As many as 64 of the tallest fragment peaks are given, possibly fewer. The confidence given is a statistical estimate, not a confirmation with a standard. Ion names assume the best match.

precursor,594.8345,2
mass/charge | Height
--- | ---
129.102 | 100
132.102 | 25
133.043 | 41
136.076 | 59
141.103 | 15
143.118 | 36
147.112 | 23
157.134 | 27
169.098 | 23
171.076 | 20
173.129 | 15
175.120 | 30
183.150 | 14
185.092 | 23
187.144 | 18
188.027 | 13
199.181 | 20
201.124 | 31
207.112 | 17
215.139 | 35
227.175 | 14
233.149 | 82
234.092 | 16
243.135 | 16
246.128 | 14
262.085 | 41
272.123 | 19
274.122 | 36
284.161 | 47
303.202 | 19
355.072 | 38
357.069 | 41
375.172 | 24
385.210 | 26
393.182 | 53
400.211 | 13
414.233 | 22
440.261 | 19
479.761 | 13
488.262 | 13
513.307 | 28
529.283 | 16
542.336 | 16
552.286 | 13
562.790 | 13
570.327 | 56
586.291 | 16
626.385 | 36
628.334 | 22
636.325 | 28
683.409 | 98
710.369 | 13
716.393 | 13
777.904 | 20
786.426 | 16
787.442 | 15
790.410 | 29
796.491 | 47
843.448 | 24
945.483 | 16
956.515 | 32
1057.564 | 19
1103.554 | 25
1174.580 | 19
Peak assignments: 683.409 -> b(7) | 233.149 -> y(2) | 570.327 -> b(6) | 393.182 -> y(3) | 796.491 -> b(8) | 133.043 -> immonium C(cam) | 143.118 -> a(2) | 215.139 -> y(2)-18 | 956.515 -> b(9) | 385.210 -> internal DGVI | 132.102 -> y(1) | 375.172 -> y(3)-18 | 414.233 -> b(4) | 272.123 -> internal DGV | 1057.564 -> b(10) | 529.283 -> b(10)^2+ | 488.262 -> y(4)-18
Proposed sequence: GLKDGVILC(+57.02)TL
ID confidence: firm, 99%
Formula: C52H93N13O16S | Monoisotopic mass: 1187.6584 Da | Explained intensity: 36% | Precursor neutral mass: 1187.654 Da | Cleavage: one end was not made by the enzyme | Residues whose order the peaks leave open: G1-D4, G5-V6

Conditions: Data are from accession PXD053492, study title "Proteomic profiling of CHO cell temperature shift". Sampled organism(s): Cricetulus griseus. Conditions of this sample: strain: CHO-K1 (monoclonal antibody producing); material: cells; medium: SFM-II; treatment: 37 °C (no shift). Enzyme used for proteolysis: trypsin. Spectra were acquired by HCD fragmentation; the instrument was Orbitrap Eclipse.